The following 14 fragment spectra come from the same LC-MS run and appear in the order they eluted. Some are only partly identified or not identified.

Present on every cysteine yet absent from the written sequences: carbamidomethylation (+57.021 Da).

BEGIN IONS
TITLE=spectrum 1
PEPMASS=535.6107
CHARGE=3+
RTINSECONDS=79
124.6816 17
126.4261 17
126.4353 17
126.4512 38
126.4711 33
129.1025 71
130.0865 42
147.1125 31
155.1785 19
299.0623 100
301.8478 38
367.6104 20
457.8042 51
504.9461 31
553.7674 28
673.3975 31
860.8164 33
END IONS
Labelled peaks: 129.10 b2(2+) | 130.09 y1-NH3 | 147.11 y1
Peptide: KKGTTSYTLDEFSK
P(correct): 60%

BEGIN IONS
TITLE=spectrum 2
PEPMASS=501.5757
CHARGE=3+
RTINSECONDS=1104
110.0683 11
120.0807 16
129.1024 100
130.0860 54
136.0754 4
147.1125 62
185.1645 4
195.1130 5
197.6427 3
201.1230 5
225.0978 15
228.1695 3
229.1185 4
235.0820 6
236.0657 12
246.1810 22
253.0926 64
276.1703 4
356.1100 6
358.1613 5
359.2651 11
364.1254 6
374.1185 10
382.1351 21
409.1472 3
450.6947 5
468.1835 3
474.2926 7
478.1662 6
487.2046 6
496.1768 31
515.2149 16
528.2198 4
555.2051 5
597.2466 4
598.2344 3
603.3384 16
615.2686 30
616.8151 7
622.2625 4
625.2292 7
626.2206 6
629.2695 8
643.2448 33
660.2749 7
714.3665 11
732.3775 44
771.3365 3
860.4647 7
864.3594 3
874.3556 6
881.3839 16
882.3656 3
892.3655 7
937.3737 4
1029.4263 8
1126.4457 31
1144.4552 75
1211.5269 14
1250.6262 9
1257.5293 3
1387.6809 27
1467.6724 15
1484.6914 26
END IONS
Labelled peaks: -
Peptide: not identified

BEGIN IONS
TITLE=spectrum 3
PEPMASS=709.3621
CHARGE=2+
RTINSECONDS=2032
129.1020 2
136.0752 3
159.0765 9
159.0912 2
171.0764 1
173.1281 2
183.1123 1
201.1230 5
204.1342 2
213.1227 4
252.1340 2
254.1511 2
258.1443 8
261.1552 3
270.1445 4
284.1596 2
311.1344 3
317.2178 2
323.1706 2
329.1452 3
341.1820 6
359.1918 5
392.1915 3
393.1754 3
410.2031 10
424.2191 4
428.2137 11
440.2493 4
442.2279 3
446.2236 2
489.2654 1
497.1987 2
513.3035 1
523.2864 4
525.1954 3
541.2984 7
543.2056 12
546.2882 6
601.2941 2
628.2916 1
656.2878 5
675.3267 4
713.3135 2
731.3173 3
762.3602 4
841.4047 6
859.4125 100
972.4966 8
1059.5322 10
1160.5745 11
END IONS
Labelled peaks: -
Peptide: none found

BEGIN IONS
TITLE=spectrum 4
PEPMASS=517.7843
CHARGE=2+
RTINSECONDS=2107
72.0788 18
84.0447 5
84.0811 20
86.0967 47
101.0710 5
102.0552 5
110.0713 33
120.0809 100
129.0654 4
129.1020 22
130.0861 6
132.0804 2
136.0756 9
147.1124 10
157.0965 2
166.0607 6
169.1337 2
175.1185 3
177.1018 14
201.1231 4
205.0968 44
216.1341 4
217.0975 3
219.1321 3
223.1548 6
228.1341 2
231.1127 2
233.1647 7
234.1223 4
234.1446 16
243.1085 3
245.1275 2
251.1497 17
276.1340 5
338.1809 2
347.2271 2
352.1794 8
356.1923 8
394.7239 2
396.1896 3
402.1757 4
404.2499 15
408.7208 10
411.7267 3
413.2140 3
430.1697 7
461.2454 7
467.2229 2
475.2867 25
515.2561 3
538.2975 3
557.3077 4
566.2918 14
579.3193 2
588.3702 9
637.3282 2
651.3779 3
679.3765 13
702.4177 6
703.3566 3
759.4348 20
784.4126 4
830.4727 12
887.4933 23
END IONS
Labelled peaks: -
Peptide: unassigned

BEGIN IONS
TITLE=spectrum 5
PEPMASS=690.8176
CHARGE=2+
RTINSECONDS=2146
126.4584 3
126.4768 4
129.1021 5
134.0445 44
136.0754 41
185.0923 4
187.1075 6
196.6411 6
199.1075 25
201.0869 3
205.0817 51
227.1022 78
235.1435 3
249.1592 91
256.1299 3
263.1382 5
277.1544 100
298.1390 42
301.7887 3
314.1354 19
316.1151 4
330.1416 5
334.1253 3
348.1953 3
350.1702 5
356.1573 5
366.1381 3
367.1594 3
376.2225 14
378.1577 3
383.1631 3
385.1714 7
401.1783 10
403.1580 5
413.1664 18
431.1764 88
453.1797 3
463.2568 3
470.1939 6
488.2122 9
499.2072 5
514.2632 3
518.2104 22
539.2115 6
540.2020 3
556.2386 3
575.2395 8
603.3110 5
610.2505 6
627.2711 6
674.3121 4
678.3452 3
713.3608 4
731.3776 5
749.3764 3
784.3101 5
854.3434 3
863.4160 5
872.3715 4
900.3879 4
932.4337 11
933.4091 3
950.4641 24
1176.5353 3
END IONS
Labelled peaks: -
Peptide: not identified

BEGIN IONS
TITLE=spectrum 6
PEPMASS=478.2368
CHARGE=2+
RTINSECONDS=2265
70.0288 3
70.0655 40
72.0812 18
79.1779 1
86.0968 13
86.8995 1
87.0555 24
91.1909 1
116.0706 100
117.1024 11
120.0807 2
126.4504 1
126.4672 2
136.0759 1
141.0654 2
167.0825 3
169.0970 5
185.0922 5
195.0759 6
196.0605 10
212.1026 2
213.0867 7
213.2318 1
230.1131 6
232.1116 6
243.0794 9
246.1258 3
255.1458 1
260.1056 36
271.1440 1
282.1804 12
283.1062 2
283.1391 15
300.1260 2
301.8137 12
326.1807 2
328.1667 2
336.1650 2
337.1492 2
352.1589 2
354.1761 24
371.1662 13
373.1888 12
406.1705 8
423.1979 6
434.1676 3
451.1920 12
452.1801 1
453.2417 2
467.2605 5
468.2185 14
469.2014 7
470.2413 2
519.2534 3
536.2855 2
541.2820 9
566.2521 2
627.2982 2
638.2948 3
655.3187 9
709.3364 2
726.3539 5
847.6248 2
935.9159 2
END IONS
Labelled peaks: -
Peptide: no confident match

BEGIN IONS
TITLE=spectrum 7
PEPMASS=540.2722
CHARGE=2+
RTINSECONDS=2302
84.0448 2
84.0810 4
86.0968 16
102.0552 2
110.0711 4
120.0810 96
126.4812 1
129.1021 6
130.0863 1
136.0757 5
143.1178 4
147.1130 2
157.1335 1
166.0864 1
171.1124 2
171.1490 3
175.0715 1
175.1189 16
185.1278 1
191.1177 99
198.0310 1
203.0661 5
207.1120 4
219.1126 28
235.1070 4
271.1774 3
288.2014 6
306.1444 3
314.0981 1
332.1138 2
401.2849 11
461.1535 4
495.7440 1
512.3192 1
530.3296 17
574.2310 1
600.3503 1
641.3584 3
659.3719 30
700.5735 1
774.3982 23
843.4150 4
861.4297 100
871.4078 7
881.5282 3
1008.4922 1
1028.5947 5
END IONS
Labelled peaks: -
Peptide: none found

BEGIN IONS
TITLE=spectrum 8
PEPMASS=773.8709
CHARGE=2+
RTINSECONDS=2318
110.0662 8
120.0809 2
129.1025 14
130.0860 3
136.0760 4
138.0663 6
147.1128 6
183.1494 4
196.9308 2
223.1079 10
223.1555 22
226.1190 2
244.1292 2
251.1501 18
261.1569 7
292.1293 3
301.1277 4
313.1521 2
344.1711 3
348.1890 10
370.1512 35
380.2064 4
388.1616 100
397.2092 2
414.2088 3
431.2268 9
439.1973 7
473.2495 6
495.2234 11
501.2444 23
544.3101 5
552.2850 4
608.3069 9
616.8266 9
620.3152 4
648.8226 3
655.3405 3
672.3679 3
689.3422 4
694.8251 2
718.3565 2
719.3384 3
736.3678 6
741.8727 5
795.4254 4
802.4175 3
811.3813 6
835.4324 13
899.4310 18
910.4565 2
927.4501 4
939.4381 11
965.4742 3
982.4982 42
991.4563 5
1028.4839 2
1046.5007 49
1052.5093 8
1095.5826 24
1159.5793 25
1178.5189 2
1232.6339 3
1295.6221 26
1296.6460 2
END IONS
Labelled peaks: -
Peptide: unknown

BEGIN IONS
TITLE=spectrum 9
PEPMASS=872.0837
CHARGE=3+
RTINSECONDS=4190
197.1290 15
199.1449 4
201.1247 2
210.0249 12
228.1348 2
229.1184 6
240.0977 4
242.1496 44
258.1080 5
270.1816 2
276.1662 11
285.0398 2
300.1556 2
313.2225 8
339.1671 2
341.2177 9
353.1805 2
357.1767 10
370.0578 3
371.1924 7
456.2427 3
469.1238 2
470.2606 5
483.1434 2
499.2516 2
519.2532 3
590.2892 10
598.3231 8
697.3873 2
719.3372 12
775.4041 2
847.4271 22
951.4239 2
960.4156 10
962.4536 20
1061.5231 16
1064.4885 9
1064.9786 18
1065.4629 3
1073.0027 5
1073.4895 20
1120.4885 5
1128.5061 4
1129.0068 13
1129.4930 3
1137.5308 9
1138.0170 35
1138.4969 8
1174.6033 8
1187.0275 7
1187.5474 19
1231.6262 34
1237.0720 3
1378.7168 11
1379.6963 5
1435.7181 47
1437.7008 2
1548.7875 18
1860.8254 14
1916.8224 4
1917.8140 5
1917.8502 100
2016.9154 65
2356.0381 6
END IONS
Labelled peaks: -
Peptide: no peptide assigned

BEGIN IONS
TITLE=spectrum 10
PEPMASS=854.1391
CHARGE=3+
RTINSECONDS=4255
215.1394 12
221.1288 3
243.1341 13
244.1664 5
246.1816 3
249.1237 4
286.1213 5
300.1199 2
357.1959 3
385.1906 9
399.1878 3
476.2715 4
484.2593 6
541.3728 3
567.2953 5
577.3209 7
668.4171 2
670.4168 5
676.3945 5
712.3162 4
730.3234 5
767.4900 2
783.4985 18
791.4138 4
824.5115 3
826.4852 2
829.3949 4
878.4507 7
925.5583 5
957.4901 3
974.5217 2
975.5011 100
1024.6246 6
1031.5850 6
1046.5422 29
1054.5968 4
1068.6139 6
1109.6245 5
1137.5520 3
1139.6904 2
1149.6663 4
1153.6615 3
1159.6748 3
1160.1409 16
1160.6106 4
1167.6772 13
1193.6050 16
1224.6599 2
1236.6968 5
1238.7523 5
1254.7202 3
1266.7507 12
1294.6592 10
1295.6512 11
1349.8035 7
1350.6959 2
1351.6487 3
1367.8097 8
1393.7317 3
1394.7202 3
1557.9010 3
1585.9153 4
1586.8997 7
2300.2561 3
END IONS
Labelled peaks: -
Peptide: no peptide assigned

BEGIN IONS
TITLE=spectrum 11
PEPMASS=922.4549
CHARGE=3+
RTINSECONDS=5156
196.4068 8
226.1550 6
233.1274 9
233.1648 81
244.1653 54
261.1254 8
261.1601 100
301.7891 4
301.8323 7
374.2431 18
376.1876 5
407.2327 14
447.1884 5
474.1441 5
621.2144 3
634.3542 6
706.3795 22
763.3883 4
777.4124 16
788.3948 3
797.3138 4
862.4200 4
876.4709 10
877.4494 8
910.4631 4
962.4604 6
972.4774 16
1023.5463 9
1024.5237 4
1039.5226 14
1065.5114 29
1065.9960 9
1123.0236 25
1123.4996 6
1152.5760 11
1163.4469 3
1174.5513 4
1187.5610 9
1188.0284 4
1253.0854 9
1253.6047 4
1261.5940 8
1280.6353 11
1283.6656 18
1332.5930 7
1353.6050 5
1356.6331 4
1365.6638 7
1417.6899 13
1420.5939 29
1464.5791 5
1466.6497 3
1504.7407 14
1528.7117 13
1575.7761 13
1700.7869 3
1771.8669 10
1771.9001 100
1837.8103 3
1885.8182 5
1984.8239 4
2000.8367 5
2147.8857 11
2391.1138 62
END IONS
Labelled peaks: -
Peptide: no peptide assigned

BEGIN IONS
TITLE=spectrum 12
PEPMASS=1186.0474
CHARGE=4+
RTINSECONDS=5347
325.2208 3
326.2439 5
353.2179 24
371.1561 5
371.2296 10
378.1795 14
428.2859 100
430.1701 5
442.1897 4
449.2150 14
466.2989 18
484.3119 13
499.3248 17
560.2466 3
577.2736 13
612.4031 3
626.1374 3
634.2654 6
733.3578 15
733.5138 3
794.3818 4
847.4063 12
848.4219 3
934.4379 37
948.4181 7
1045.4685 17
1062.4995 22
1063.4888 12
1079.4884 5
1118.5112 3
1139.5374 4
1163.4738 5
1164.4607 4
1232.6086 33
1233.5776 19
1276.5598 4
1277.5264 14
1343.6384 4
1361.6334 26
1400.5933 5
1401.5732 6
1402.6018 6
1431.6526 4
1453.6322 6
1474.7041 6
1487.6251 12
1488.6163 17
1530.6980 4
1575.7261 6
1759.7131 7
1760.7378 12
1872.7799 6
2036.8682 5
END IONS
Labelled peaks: -
Peptide: unknown
A peptide near this m/z would explain some peaks: NWEGFGPDPYLTGIAM[+15.9949]SETIEGIQSNGVQACAK, charge 3, m/z 1186.22; its peaks: 378.18 y3 | 430.17 b3 | 449.22 y4 | 577.27 y5 | 634.27 b5 | 847.41 y8 | 934.44 y9 | 1062.50 y10 | 1163.47 b10 | 1232.61 y12 | 1276.56 b11

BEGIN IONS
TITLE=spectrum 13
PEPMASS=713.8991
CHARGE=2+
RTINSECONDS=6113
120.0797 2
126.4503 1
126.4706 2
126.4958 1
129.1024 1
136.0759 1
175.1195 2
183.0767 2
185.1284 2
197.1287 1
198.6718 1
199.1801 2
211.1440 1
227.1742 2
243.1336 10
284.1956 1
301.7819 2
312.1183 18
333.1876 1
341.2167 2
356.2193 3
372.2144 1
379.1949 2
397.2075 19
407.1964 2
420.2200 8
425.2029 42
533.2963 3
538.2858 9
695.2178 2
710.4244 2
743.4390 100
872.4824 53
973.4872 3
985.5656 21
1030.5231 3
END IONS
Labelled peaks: -
Peptide: unknown

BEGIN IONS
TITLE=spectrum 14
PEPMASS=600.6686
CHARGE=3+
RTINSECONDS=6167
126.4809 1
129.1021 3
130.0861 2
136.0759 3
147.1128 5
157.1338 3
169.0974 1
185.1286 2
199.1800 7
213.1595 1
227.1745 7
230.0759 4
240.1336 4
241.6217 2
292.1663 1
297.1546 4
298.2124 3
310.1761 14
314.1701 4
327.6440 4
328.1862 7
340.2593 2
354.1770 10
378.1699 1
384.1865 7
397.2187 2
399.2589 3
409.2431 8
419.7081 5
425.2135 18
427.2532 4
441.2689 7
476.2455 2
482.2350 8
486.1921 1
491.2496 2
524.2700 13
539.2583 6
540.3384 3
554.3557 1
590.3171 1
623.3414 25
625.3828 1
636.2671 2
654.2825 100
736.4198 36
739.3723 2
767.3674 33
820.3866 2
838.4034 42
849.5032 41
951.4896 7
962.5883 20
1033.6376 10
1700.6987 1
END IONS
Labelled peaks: -
Peptide: not identified

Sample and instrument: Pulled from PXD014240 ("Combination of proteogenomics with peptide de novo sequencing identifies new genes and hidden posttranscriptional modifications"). The sample was obtained from Sordaria macrospora. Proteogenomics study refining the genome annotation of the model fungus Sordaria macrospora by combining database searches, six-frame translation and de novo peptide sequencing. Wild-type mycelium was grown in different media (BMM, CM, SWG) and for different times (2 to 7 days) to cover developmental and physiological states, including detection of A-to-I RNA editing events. The sample: strain: R19027 (wild type); genotype: wild type; genome: PRJNA391581; material: mycelium; time: 7 days; medium: BMM liquid medium; method: trypsin digestion, pH 8. Digestion was done with trypsin.